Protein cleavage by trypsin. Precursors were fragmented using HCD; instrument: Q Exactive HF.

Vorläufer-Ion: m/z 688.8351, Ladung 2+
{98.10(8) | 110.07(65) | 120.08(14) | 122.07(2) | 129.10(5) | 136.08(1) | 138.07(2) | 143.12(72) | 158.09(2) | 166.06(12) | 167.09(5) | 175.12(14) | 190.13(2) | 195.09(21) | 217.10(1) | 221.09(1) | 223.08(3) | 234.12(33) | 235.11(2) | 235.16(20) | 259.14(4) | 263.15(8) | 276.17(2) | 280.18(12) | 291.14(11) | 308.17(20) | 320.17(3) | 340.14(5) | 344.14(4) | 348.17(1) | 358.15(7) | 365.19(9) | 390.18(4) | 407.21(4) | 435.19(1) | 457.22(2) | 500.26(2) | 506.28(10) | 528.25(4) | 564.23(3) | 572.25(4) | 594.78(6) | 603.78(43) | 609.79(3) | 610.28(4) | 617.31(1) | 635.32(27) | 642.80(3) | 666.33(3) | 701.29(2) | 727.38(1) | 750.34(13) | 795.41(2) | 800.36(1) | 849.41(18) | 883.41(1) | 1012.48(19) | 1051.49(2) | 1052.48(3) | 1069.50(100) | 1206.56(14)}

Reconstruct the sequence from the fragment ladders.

For precursor m/z 688.8351 and charge 2+: neutral mass 1375.656 Da.

The y-ion series, read from the C-terminus, with a start of 19.018 (water plus a proton):
y1 175.12: +156.10 = R
y2 276.17: +101.05 = T
y3 407.21: +131.04 = M
y4 506.28: +99.07 = V
y5 635.32: +129.04 = E
y6 750.34: +115.02 = D
y7 849.41: +99.07 = V
y8 1012.48: +163.07 = Y
y9 1069.50: +57.02 = G
y10 1206.56: +137.06 = H
Gap between the last y ion and the whole peptide (MH+): 170.10 = L/I with the terminal +57.02

Here is the b series, read from the N-terminus and starting from a proton (1.007):
b 308.17: +307.16 = an unassigned stretch
b 365.19: +57.02 = G
b 528.25: +163.06 = Y

Assigned peptide [Carbamidomethyl]-IHGYVDEVMTR, theoretical mass 1375.655 Da. The mass differences alone cannot distinguish L from I.

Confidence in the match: highly likely, 85%
Assignments: 110.07 Imm-H, 136.08 Imm-Y, 143.12 a1, 158.09 y1-NH3, 167.09 internal HG-CO, 175.12 y1, 195.09 internal HG, 221.09 internal GY, 259.14 y2-NH3, 276.17 y2, 280.18 a2, 308.17 b2, 344.14 internal VDE, 358.15 internal HGY, 365.19 b3, 390.18 y3-NH3, 407.21 y3, 435.19 internal GYVD, 457.22 internal HGYV, 500.26 a4, 506.28 y4, 528.25 b4, 594.78 y10-H2O²⁺, 603.78 y10²⁺, 617.31 y5-H2O, 635.32 y5, 750.34 y6, 849.41 y7, 1012.48 y8, 1051.49 y9-H2O, 1052.48 y9-NH3, 1069.50 y9, 1206.56 y10